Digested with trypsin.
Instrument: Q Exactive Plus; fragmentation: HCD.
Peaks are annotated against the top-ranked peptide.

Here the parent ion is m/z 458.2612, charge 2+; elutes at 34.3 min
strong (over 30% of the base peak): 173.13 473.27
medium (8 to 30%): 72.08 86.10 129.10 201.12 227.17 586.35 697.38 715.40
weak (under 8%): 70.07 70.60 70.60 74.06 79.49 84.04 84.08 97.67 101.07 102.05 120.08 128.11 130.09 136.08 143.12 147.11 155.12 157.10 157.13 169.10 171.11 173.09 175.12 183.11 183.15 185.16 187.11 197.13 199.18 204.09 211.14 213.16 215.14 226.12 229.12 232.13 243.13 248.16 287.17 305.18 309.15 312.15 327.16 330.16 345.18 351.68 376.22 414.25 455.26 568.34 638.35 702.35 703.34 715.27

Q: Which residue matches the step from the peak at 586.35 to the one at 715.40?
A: The residue matching the gap of 129.05 is glutamine (Q) with deamidation, residue mass 129.04.

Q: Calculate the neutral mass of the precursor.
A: Evaluating 2 × (m/z − 1.00728) gives 914.508 Da.

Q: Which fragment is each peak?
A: {"147.11": "y1+ +K", "248.16": "y2+ +T", "305.18": "y3+ +G", "376.22": "y4+ +A", "473.27": "y5+ +P", "586.35": "y6+ +L", "715.40": "y7+ +Q[Deamidated]", "201.12": "b2+ +TV", "330.16": "b3+ +Q[Deamidated]", "129.10": "y1-H2O+", "130.09": "y1-NH3+", "287.17": "y3-H2O+", "455.26": "y5-H2O+", "568.34": "y6-H2O+", "697.38": "y7-H2O+", "183.11": "b2-H2O+", "312.15": "b3-H2O+", "74.06": "a1+", "173.13": "a2+", "169.10": "int(PA)", "183.15": "int(LP-CO)", "211.14": "int(LP)", "215.14": "int(Q[Deamidated]L-CO)", "226.12": "int(PAG)", "229.12": "int(VQ[Deamidated])", "243.13": "int(Q[Deamidated]L)", "327.16": "int(PAGT)", "70.07": "imm(P)", "72.08": "imm(V)", "84.08": "imm(K-NH3)", "86.10": "imm(L/I)"}

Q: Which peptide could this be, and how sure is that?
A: TVQ[Deamidated]LPAGTK
Conf.: firm

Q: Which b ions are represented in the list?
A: b2 and b3.